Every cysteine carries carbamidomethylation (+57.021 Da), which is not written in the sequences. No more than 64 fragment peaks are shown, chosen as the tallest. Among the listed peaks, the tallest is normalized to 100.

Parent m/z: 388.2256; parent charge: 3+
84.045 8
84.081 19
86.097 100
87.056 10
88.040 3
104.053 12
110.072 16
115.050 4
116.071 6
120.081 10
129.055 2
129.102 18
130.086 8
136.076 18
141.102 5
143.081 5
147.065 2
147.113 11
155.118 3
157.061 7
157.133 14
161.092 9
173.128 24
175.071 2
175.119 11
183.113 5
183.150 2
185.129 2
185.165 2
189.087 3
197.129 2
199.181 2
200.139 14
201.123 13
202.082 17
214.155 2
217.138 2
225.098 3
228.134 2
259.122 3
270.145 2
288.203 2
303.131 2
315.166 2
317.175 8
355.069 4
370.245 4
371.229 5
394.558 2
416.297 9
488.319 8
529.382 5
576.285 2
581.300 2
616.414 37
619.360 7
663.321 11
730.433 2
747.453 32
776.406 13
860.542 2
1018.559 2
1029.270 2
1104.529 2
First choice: TSNIMSIIRK
How sure: 99%
Modified residues: none | Formula: C49H91N15O15S | Error: +0.9 ppm | Explained intensity: 63% | Backbone bonds with an ion: 7 of 9 | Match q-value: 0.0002 | Protein: Fragile X related 2, frx2 (A0A3Q0KCP9) | Position in protein: 386-395 | Organism: Schistosoma mansoni
Marked peaks: 84.08 (imm(K-NH3)); 86.10 (imm(L/I)); 87.06 (imm(N)); 104.05 (imm(M)); 129.10 (y(1)-H2O); 130.09 (y(1)-NH3); 147.11 (y(1)); 161.09 (a(2)); 173.13 (internal SI-CO); 183.11 (internal SI-H2O); 189.09 (b(2)); 200.14 (y(3)-NH3++); 201.12 (internal SI); 202.08 (internal SN); 228.13 (internal NI); 303.13 (b(3)); 315.17 (internal SNI); 416.30 (y(3)); 529.38 (y(4)); 616.41 (y(5)); 730.43 (y(6)-NH3); 747.45 (y(6)); 860.54 (y(7))

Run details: Derived from Schistosoma mansoni. The sample was digested using trypsin.